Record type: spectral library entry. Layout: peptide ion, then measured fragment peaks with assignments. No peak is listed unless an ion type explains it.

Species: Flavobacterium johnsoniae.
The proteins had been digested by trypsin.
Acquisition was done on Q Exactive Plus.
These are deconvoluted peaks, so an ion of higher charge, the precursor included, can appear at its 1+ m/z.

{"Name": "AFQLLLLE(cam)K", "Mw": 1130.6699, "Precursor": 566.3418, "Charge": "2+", "peaks": {"84.045": [17, "Imm-Q-NH3"],"84.081": [10, "Imm-K-NH3"],"86.097": [100, "Imm-L/I"],"101.071": [43, "Imm-Q"],"120.081": [69, "Imm-F"],"129.102": [11, "y1-H2O"],"130.086": [8, "y1-NH3"],"147.113": [9, "y1"],"191.117": [52, "a2"],"219.112": [17, "b2"],"300.155": [6, "int. LE(cam)"],"333.176": [22, "y2"],"347.170": [27, "b3"],"446.260": [18, "y3"],"448.286": [11, "y7-H2O^2"],"559.345": [18, "y4"],"672.426": [21, "y5"],"785.510": [28, "y6"],"896.550": [12, "y7-NH3"],"913.562": [8, "y7"]}}
Conf.: probable

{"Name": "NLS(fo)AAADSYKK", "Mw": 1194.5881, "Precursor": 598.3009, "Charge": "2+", "peaks": {"84.081": [8, "Imm-K-NH3"],"86.097": [21, "Imm-L/I"],"87.056": [4, "a1"],"88.040": [6, "Imm-D"],"129.102": [17, "y1-H2O"],"130.087": [4, "y1-NH3"],"136.076": [3, "Imm-Y"],"147.113": [11, "y1"],"200.139": [100, "a2"],"211.107": [7, "b2-NH3"],"228.134": [31, "b2"],"275.207": [5, "y2"],"292.165": [35, "int. YK"],"343.161": [5, "b3"],"438.276": [4, "y3"],"525.304": [10, "y4"],"541.281": [3, "y10^2"],"640.328": [5, "y5"],"711.368": [16, "y6"],"782.407": [14, "y7"],"853.441": [14, "y8"],"950.461": [23, "y9-H2O"],"968.465": [77, "y9"],"1195.588": [24, "precursor"]}}
Conf.: probable